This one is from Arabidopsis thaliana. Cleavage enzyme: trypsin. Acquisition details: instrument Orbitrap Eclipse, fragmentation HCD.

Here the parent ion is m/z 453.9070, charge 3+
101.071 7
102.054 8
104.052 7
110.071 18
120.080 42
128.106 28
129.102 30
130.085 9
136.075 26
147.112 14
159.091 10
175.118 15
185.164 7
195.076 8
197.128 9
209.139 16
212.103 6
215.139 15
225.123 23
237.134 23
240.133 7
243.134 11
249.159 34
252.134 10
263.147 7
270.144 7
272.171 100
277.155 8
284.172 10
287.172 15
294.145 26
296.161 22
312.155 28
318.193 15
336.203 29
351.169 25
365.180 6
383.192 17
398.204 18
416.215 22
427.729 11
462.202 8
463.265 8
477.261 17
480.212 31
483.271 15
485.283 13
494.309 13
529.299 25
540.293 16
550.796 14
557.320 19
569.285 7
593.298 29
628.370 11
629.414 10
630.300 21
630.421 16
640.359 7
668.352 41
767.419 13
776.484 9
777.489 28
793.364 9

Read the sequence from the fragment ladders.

The precursor sits at m/z 453.9070 with charge 3+, so the neutral mass is 1358.699 Da.

Reading the y ions from the C-terminus, with water plus a proton (19.018) as the start:
y1 147.112: +128.094 = K
y2 294.145: +147.033 = M(+15.99)
y3 351.169: +57.024 = G
y4 480.212: +129.043 = E
y5 593.298: +113.086 = L/I
Final y -> MH+: 766.41 = a gap, left open

b ladder as read from the N-terminus, with a proton (1.007) as the base:
b2 237.134: +236.127 = a gap that fits H + V (order open)
b3 336.203: +99.069 = V
b4 483.271: +147.068 = F
b5 540.293: +57.022 = G
b6 668.352: +128.059 = Q
b7 767.419: +99.067 = V

These singly charged ions give only part of the sequence: <236.127>VFGQVLEGM(+15.99)K. Leu and Ile weigh the same, so both are written L.

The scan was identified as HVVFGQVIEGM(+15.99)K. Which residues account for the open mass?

Gap 236.127 -> HV (236.127)
The whole peptide comes to 1358.702 Da, against 1358.699 measured.

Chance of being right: 0.99
Peaks accounted for:
ion	m/z
immonium F	120.080
b6	668.352
y4	480.212
y1-H2O	129.102
y5	593.298
b3	336.203
y2	294.145
y5-CH4SO	529.299
y3	351.169
b2	237.134
y4-CH4SO	416.215
immonium H	110.071
a2	209.139
b5	540.293
b4	483.271
y3-CH4SO	287.172
b3-H2O	318.193
y1	147.112
b7	767.419
y6-CH4SO	628.370
y1-NH3	130.085
immonium E	102.054
y4-H2O	462.202
immonium M	104.052
a6	640.359
immonium Q	101.071